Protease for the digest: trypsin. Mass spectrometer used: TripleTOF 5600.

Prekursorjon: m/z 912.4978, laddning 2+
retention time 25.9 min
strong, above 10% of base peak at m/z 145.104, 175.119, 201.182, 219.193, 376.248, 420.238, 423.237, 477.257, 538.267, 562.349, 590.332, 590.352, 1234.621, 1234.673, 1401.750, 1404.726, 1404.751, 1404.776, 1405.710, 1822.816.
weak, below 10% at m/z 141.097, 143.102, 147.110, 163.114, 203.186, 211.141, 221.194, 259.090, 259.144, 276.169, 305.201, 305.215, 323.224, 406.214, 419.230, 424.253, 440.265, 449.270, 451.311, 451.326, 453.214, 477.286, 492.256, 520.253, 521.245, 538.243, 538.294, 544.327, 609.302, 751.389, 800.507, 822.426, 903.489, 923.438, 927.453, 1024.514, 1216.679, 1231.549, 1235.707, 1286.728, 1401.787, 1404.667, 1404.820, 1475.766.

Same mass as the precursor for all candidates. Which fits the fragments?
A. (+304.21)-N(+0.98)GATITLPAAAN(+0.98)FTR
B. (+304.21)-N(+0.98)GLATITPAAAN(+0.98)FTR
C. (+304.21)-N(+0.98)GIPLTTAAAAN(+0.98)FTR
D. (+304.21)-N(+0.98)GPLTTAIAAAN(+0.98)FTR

Candidate C: (+304.21)-N(+0.98)GIPLTTAAAAN(+0.98)FTR. Matching the b and y ions to the spectrum gives 10 for A, 12 for B, 14 for C and 10 for D.

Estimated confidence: 99%
Assignments: 175.119: y1, 259.144: y2-NH3, 276.169: y2, 305.215: intact tag, 406.214: y3-NH3, 420.238: b1, 423.237: y3, 449.270: a2, 477.257: b2, 520.253: y4-H2O, 521.245: y4-NH3, 538.267: y4, 562.349: a3, 590.352: b3, 609.302: y5, 822.426: y8, 903.489: precursor-H2O 2+, 1024.514: y10, 1234.621: y12, 1286.728: b11, 1401.750: b12, 1404.751: y14